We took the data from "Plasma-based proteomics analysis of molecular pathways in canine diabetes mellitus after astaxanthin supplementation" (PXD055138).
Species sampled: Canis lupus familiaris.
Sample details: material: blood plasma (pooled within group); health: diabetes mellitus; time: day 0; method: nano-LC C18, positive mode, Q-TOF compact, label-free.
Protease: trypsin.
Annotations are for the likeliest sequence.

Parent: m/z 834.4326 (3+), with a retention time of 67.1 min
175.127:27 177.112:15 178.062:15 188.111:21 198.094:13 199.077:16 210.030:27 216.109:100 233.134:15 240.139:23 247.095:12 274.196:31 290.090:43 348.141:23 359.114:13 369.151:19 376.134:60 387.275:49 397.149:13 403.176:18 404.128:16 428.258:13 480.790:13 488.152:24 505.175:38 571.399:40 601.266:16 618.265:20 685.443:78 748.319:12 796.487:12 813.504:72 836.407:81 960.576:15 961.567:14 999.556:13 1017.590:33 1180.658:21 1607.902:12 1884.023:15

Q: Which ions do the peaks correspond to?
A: 199.077 (b2-NH3), 274.196 (y2), 348.141 (a3), 376.134 (b3), 387.275 (y3), 403.176 (internal C[Carbamidomethyl]EL), 404.128 (internal NC[Carbamidomethyl]E), 428.258 (internal EKLG), 480.790 (y8^2), 488.152 (b4-NH3), 505.175 (b4), 571.399 (y5), 618.265 (b5), 685.443 (y6), 796.487 (y7-NH3), 813.504 (y7), 960.576 (y8), 961.567 (y8 isotope), 1017.590 (y9), 1180.658 (y10), 1607.902 (y14), 1884.023 (y16)

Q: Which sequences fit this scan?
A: TNC[Carbamidomethyl]ELFEKLGEYGFQNALLVR
Estimated confidence: 0.99

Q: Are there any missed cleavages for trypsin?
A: 1 (after K8).